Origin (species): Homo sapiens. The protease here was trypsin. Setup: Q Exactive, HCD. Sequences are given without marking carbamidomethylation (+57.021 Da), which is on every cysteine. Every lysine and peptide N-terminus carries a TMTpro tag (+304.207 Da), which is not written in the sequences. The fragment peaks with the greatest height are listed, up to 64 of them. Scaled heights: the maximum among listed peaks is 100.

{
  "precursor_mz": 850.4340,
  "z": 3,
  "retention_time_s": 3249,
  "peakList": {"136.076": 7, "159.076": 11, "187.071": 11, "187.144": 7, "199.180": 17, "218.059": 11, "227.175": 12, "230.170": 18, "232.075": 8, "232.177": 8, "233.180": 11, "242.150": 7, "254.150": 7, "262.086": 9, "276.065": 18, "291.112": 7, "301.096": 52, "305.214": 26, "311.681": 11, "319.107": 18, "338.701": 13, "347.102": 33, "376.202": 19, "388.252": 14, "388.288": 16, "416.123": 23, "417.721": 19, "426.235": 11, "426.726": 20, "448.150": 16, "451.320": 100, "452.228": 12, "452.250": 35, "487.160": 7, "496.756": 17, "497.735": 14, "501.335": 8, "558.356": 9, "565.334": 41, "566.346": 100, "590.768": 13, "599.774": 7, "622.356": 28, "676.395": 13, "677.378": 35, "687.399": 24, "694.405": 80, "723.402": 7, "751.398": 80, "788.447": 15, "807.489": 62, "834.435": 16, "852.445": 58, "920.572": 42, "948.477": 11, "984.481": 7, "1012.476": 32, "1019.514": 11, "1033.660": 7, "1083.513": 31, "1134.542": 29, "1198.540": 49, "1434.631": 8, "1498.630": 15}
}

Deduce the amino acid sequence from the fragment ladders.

Taking the precursor at m/z 850.4340 with its charge of 3+, we get a neutral mass of 2548.280 Da.

y ladder, read from the C-terminal end, beginning with water plus a proton (19.018):
y1 451.320: +432.302 = K(+304.21)
y2 566.346: +115.026 = D
y3 694.405: +128.059 = Q
y4 807.489: +113.084 = L/I
y5 920.572: +113.083 = L/I
y6 1033.660: +113.088 = L/I
Delta (MH+ - last y): 1515.63 = residues left unassigned

Beginning at a proton (1.007), read the b ions from the N-terminus:
b1 452.250: +451.243 = M(+15.99) with the terminal +304.21
b2 565.334: +113.084 = L/I
b3 622.356: +57.022 = G
b4 751.398: +129.042 = E
b5 852.445: +101.047 = T
b6 1012.476: +160.031 = C(+57.02)
b7 1083.513: +71.037 = A
b8 1198.540: +115.027 = D

b 1198.540 plus y 1033.660 differs from the neutral mass plus two protons by 318.09 = residues left unassigned

So far the sequence reads M[+15.9949]LGETCAD{318.09}LLLQDK, with masses in place of the unread parts. L = Leu or Ile.

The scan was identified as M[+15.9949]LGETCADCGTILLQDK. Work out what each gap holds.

318.09 Da is C[+57.0215]GT, whose residues add up to 318.100.
Calculated mass 2548.283 Da; observed 2548.280 Da.

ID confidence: almost certain
Explained peaks:
internal GT: 159.076
internal GE: 187.071
internal IL-CO: 199.180
internal CG: 218.059
internal IL: 227.175
internal CA: 232.075
internal LQ: 242.150
internal TC: 262.086
internal DC: 276.065
internal CGT-H2O: 301.096
intact tag: 305.214
internal CGT: 319.107
y3-H2O^2: 338.701
internal CAD: 347.102
internal GETC: 448.150
y1: 451.320
b1: 452.250
b2-CH4SO: 501.335
b3-CH4SO: 558.356
b2: 565.334
y2: 566.346
b3: 622.356
y3-H2O: 676.395
y3-NH3: 677.378
b4-CH4SO: 687.399
y3: 694.405
a4: 723.402
b4: 751.398
b5-CH4SO: 788.447
y4: 807.489
b5-H2O: 834.435
b5: 852.445
y5: 920.572
b6-CH4SO: 948.477
y15-NH3^2: 984.481
b6: 1012.476
b7-CH4SO: 1019.514
y6: 1033.660
b7: 1083.513
b8-CH4SO: 1134.542
b8: 1198.540
b11-H2O: 1498.630